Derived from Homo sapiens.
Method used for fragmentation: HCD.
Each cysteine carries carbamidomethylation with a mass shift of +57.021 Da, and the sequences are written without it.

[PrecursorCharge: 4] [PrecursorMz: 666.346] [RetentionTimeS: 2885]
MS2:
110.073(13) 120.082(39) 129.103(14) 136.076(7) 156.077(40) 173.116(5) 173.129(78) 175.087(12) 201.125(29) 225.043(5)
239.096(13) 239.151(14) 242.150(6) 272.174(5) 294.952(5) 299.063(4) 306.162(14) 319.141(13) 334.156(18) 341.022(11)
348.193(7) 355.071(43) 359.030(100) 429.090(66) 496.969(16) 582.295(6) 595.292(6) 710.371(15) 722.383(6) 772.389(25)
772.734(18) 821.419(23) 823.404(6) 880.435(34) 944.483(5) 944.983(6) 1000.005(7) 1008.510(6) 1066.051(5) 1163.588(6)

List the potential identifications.
SLFWLQKPLEEQPDKLDYLYH
Match probability: 99%

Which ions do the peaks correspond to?
173.129 -> a2, 156.077 -> y1, 120.082 -> imm(F), 880.435 -> y14++, 201.125 -> b2, 772.389 -> y18+++, 821.419 -> y19+++, 334.156 -> FW internal, 710.371 -> y17+++, 306.162 -> FW-CO internal, 319.141 -> y2, 110.073 -> imm(H), 348.193 -> b3, 136.076 -> imm(Y), 1000.005 -> y16-NH3++, 582.295 -> y9++, 1008.510 -> y16++, 944.983 -> y15++ isotope, 823.404 -> y6, 595.292 -> y4, 1163.588 -> y9, 242.150 -> LQ internal, 944.483 -> y15++

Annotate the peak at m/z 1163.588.
Ion: y9. m/z: 1163.588. Corresponds to the last 9 residues (PDKLDYLYH), charge 1+.

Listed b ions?
b2 and b3.